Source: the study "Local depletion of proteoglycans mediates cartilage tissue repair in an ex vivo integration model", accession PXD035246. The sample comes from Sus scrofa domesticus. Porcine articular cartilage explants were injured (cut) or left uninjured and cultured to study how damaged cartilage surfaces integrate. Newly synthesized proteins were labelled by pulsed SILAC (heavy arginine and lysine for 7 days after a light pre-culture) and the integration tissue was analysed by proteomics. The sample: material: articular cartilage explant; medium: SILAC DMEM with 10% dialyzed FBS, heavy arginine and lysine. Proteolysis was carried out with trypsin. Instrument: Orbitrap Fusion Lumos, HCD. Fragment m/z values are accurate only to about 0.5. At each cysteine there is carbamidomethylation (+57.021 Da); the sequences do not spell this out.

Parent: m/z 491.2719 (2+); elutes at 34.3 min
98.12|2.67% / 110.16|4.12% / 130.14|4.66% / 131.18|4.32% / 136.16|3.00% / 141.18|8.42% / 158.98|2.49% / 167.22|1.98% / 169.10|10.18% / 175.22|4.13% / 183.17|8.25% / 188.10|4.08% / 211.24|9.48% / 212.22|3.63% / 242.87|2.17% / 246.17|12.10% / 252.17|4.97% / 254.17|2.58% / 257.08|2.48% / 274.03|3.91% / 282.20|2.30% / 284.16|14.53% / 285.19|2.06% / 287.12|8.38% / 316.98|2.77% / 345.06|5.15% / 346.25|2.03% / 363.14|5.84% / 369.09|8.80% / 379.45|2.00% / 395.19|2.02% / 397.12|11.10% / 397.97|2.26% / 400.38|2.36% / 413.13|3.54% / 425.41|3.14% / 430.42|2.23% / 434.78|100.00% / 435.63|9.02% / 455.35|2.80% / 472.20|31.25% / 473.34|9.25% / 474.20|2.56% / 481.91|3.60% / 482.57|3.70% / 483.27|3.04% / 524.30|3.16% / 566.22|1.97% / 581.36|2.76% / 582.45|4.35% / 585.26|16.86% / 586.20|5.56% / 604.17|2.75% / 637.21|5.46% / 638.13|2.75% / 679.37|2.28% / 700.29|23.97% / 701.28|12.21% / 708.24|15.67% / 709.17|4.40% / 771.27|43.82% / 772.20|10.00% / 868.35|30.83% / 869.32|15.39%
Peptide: IPADLPEAR
Posterior probability: 99%
Also possible: none in contention
Elemental formula: C43H72N12O14; Theoretical neutral mass: 980.5291 Da; Mass error: +0.2 ppm; Matched intensity: 66%; Bond coverage: 6 of 8
Fragment annotation: y8(2+) 434.78, y7 771.27, y4 472.20, y8 868.35, y6 700.29, y5 585.26, y8 isotope 869.32, y5-18(2+) 284.16, y6 isotope 701.28, y2 246.17, b4 397.12, y7 isotope 772.20, b2 211.24, y4 isotope 473.34, a2 183.17, y5 isotope 586.20, a3 254.17, b3 282.20, b4 isotope 397.97